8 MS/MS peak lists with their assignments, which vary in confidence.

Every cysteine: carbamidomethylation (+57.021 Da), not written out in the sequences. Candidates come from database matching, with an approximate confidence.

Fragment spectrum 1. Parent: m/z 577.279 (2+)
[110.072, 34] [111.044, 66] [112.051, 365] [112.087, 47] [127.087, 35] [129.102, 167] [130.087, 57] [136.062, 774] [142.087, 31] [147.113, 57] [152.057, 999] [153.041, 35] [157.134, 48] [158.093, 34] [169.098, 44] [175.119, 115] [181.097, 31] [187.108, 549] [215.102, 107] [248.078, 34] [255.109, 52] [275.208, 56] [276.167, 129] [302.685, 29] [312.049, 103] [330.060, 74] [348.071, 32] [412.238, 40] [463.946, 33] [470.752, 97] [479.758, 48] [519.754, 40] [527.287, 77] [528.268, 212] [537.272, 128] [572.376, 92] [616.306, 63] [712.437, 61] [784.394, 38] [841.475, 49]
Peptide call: DVEGT[+79.9663]PTVKK - secure
Mods: phosphorylation on T5
Marked peaks:
[110.072, 34](unknown) [111.044, 66](unknown) [112.051, 365](unknown) [112.087, 47](unknown) [127.087, 35](unknown) [129.102, 167](y1-H2O) [130.087, 57](y1-NH3) [136.062, 774](unknown) [142.087, 31](unknown) [147.113, 57](y1) [152.057, 999](unknown) [153.041, 35](unknown) [157.134, 48](unknown) [158.093, 34](unknown) [169.098, 44](unknown) [175.119, 115](unknown) [181.097, 31](unknown) [187.108, 549](a2) [215.102, 107](b2) [248.078, 34](unknown) [255.109, 52](unknown) [275.208, 56](y2) [276.167, 129](unknown) [302.685, 29](unknown) [312.049, 103](unknown) [330.060, 74](unknown) [348.071, 32](unknown) [412.238, 40](unknown) [463.946, 33](unknown) [470.752, 97](unknown) [479.758, 48](unknown) [519.754, 40](unknown) [527.287, 77](unknown) [528.268, 212](unknown) [537.272, 128](unknown) [572.376, 92](y5) [616.306, 63](unknown) [712.437, 61](y7-H3PO4) [784.394, 38](unknown) [841.475, 49](y8-H3PO4)

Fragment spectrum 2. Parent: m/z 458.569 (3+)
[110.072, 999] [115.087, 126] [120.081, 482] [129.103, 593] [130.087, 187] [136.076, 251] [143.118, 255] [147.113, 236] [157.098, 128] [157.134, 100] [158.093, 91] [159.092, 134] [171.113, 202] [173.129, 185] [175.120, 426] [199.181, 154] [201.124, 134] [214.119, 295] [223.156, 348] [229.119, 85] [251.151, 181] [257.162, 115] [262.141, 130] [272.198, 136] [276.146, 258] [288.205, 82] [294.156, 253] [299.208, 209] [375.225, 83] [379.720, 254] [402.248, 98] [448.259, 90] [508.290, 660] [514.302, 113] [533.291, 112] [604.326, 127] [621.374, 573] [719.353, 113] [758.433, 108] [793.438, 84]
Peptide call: GQDAVALDAMNIR - probable
Mods: none
Marked peaks:
[110.072, 999](unknown) [115.087, 126](unknown) [120.081, 482](unknown) [129.103, 593](unknown) [130.087, 187](unknown) [136.076, 251](unknown) [143.118, 255](unknown) [147.113, 236](unknown) [157.098, 128](unknown) [157.134, 100](unknown) [158.093, 91](a2) [159.092, 134](unknown) [171.113, 202](unknown) [173.129, 185](unknown) [175.120, 426](y1) [199.181, 154](unknown) [201.124, 134](unknown) [214.119, 295](unknown) [223.156, 348](unknown) [229.119, 85](unknown) [251.151, 181](unknown) [257.162, 115](unknown) [262.141, 130](unknown) [272.198, 136](unknown) [276.146, 258](unknown) [288.205, 82](y2) [294.156, 253](y5-NH3 2+) [299.208, 209](unknown) [375.225, 83](unknown) [379.720, 254](unknown) [402.248, 98](y3) [448.259, 90](unknown) [508.290, 660](unknown) [514.302, 113](unknown) [533.291, 112](y4) [604.326, 127](y5) [621.374, 573](unknown) [719.353, 113](y6) [758.433, 108](unknown) [793.438, 84](unknown)

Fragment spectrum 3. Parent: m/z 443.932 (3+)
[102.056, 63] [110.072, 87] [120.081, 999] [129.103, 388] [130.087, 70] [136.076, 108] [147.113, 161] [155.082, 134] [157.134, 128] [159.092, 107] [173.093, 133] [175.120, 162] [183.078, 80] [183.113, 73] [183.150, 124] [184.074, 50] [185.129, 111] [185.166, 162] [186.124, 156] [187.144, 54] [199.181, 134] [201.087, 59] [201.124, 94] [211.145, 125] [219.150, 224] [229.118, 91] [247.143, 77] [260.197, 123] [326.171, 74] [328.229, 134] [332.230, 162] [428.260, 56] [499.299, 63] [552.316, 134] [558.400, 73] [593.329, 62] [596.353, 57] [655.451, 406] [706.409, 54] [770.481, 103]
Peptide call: EAFVIDPLIGKK - secure
Mods: none
Marked peaks:
[102.056, 63](a1) [110.072, 87](unknown) [120.081, 999](imm F) [129.103, 388](y1-H2O) [130.087, 70](y1-NH3) [136.076, 108](unknown) [147.113, 161](y1) [155.082, 134](unknown) [157.134, 128](unknown) [159.092, 107](unknown) [173.093, 133](a2) [175.120, 162](unknown) [183.078, 80](b2-H2O) [183.113, 73](unknown) [183.150, 124](int(PL-CO)) [184.074, 50](unknown) [185.129, 111](unknown) [185.166, 162](unknown) [186.124, 156](int(GK)) [187.144, 54](unknown) [199.181, 134](unknown) [201.087, 59](b2) [201.124, 94](int(ID-CO)) [211.145, 125](int(PL)) [219.150, 224](int(FV-CO)) [229.118, 91](int(ID)) [247.143, 77](int(FV)) [260.197, 123](unknown) [326.171, 74](int(IDP)) [328.229, 134](y6 2+) [332.230, 162](y3) [428.260, 56](unknown) [499.299, 63](unknown) [552.316, 134](unknown) [558.400, 73](y5) [593.329, 62](unknown) [596.353, 57](unknown) [655.451, 406](y6) [706.409, 54](unknown) [770.481, 103](y7)

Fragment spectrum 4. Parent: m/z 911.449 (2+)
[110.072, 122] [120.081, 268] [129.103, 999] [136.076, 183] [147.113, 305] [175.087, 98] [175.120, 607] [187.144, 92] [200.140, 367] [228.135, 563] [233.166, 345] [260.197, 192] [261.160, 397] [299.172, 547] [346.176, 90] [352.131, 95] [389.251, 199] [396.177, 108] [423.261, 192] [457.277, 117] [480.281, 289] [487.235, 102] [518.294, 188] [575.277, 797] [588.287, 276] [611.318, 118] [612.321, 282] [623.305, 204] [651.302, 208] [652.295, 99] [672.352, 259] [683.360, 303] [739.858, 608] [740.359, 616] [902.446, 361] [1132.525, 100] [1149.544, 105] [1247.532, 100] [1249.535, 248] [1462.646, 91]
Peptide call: KVDTIDWCREELTR via the M+1 peak - probable
Mods: only the fixed ones
Marked peaks:
[110.072, 122](unknown) [120.081, 268](unknown) [129.103, 999](unknown) [136.076, 183](unknown) [147.113, 305](unknown) [175.087, 98](unknown) [175.120, 607](y1) [187.144, 92](unknown) [200.140, 367](unknown) [228.135, 563](unknown) [233.166, 345](unknown) [260.197, 192](unknown) [261.160, 397](unknown) [299.172, 547](unknown) [346.176, 90](unknown) [352.131, 95](unknown) [389.251, 199](y3) [396.177, 108](unknown) [423.261, 192](unknown) [457.277, 117](unknown) [480.281, 289](unknown) [487.235, 102](unknown) [518.294, 188](y4) [575.277, 797](y8 2+) [588.287, 276](unknown) [611.318, 118](unknown) [612.321, 282](unknown) [623.305, 204](unknown) [651.302, 208](unknown) [652.295, 99](unknown) [672.352, 259](b6) [683.360, 303](unknown) [739.858, 608](y11 2+) [740.359, 616](y11 2+ iso1) [902.446, 361](precursor-NH3 2+) [1132.525, 100](y8-NH3) [1149.544, 105](y8) [1247.532, 100](unknown) [1249.535, 248](unknown) [1462.646, 91](unknown)

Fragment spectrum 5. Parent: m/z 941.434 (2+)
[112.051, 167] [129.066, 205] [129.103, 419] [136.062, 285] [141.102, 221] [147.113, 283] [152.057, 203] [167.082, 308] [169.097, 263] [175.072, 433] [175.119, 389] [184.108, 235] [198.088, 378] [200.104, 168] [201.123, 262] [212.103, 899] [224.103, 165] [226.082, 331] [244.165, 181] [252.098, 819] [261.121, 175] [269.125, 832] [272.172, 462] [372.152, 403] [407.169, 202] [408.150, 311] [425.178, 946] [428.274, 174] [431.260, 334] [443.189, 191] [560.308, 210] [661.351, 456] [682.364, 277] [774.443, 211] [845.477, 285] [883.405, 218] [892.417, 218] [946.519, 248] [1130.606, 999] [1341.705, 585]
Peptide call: SSS[+79.9663]QAPNPSTALTEGNLK - favoured / S[+79.9663]SSQAPNPSTALTEGNLK - outside chance
Marked peaks, taking the likeliest candidate:
[112.051, 167](unknown) [129.066, 205](unknown) [129.103, 419](y1-H2O) [136.062, 285](unknown) [141.102, 221](unknown) [147.113, 283](y1) [152.057, 203](unknown) [167.082, 308](unknown) [169.097, 263](unknown) [175.072, 433](b2) [175.119, 389](unknown) [184.108, 235](unknown) [198.088, 378](unknown) [200.104, 168](unknown) [201.123, 262](unknown) [212.103, 899](unknown) [224.103, 165](unknown) [226.082, 331](unknown) [244.165, 181](unknown) [252.098, 819](unknown) [261.121, 175](unknown) [269.125, 832](unknown) [272.172, 462](unknown) [372.152, 403](b4-H3PO4) [407.169, 202](unknown) [408.150, 311](unknown) [425.178, 946](unknown) [428.274, 174](unknown) [431.260, 334](y4) [443.189, 191](b5-H3PO4) [560.308, 210](y5) [661.351, 456](y6) [682.364, 277](unknown) [774.443, 211](y7) [845.477, 285](y8) [883.405, 218](unknown) [892.417, 218](unknown) [946.519, 248](y9) [1130.606, 999](y11) [1341.705, 585](y13)

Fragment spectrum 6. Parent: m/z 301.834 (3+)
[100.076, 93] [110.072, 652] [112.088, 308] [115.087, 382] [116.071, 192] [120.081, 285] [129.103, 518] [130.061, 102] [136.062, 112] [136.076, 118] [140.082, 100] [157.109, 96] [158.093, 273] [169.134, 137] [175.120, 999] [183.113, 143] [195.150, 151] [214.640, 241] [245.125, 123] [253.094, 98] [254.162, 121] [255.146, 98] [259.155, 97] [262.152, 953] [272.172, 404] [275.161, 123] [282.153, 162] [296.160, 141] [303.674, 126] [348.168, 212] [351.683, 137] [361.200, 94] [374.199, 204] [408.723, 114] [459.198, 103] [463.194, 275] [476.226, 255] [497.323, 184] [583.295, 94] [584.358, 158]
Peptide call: RFGDRPR - secure
Mods: none
Marked peaks:
[100.076, 93](unknown) [110.072, 652](unknown) [112.088, 308](imm R-NH3) [115.087, 382](unknown) [116.071, 192](unknown) [120.081, 285](imm F) [129.103, 518](unknown) [130.061, 102](unknown) [136.062, 112](unknown) [136.076, 118](unknown) [140.082, 100](unknown) [157.109, 96](y1-H2O) [158.093, 273](y1-NH3) [169.134, 137](unknown) [175.120, 999](y1) [183.113, 143](unknown) [195.150, 151](unknown) [214.640, 241](y3 2+) [245.125, 123](unknown) [253.094, 98](unknown) [254.162, 121](y2-H2O) [255.146, 98](y2-NH3) [259.155, 97](unknown) [262.152, 953](unknown) [272.172, 404](y2) [275.161, 123](unknown) [282.153, 162](unknown) [296.160, 141](precursor-NH3 3+) [303.674, 126](unknown) [348.168, 212](unknown) [351.683, 137](unknown) [361.200, 94](b3) [374.199, 204](y6 2+) [408.723, 114](unknown) [459.198, 103](b4-NH3) [463.194, 275](unknown) [476.226, 255](b4) [497.323, 184](unknown) [583.295, 94](y5-NH3) [584.358, 158](unknown)

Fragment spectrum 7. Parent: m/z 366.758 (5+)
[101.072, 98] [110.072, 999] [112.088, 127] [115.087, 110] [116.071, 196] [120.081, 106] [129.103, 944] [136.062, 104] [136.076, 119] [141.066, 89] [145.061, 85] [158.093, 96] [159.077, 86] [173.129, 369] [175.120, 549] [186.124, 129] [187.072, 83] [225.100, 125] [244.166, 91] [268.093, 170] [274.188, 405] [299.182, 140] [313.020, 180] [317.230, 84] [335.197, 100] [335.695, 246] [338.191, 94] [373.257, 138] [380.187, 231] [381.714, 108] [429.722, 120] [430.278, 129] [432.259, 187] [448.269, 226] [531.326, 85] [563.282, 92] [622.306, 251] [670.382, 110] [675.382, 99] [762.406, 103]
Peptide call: ADDDVAGAHDYHGHGHR - uncertain
Marked peaks:
[101.072, 98](unknown) [110.072, 999](imm H) [112.088, 127](imm R-NH3) [115.087, 110](unknown) [116.071, 196](unknown) [120.081, 106](unknown) [129.103, 944](unknown) [136.062, 104](unknown) [136.076, 119](imm Y) [141.066, 89](unknown) [145.061, 85](unknown) [158.093, 96](y1-NH3) [159.077, 86](a2) [173.129, 369](unknown) [175.120, 549](y1) [186.124, 129](unknown) [187.072, 83](b2) [225.100, 125](unknown) [244.166, 91](unknown) [268.093, 170](unknown) [274.188, 405](unknown) [299.182, 140](unknown) [313.020, 180](unknown) [317.230, 84](unknown) [335.197, 100](unknown) [335.695, 246](unknown) [338.191, 94](unknown) [373.257, 138](unknown) [380.187, 231](unknown) [381.714, 108](unknown) [429.722, 120](unknown) [430.278, 129](unknown) [432.259, 187](unknown) [448.269, 226](unknown) [531.326, 85](unknown) [563.282, 92](y5) [622.306, 251](unknown) [670.382, 110](unknown) [675.382, 99](unknown) [762.406, 103](unknown)

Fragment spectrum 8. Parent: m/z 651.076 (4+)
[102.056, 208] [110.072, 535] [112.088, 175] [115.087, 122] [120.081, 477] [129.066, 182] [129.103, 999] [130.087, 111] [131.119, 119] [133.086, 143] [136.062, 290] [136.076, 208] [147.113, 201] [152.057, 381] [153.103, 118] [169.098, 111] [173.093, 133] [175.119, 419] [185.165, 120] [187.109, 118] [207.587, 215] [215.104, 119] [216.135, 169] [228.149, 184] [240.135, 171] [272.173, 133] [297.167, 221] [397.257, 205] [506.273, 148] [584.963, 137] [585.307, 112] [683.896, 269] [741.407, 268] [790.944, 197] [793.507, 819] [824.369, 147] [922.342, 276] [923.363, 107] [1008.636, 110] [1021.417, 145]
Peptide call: RAS[+79.9663]PSGNDGVVDGSDVSKPPAKKPR - probable
Mods: phosphorylation on S3
Marked peaks:
[102.056, 208](unknown) [110.072, 535](unknown) [112.088, 175](imm R-NH3) [115.087, 122](unknown) [120.081, 477](unknown) [129.066, 182](unknown) [129.103, 999](unknown) [130.087, 111](unknown) [131.119, 119](unknown) [133.086, 143](unknown) [136.062, 290](unknown) [136.076, 208](unknown) [147.113, 201](unknown) [152.057, 381](unknown) [153.103, 118](unknown) [169.098, 111](unknown) [173.093, 133](unknown) [175.119, 419](y1) [185.165, 120](unknown) [187.109, 118](unknown) [207.587, 215](unknown) [215.104, 119](unknown) [216.135, 169](unknown) [228.149, 184](b2) [240.135, 171](unknown) [272.173, 133](y2) [297.167, 221](b3-H3PO4) [397.257, 205](y7 2+) [506.273, 148](unknown) [584.963, 137](unknown) [585.307, 112](unknown) [683.896, 269](y13 2+) [741.407, 268](y14 2+) [790.944, 197](y15 2+) [793.507, 819](y7) [824.369, 147](b9-H3PO4) [922.342, 276](b9) [923.363, 107](unknown) [1008.636, 110](y9) [1021.417, 145](b10)

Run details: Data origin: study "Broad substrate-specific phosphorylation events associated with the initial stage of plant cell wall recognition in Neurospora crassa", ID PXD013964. Sample: Neurospora crassa. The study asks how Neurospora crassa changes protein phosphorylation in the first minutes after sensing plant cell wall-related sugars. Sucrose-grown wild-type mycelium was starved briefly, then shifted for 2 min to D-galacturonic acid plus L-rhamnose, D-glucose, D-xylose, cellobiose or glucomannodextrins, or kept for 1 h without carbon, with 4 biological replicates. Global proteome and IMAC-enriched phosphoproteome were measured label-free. Protease: trypsin. Mass spectrometer: Q Exactive.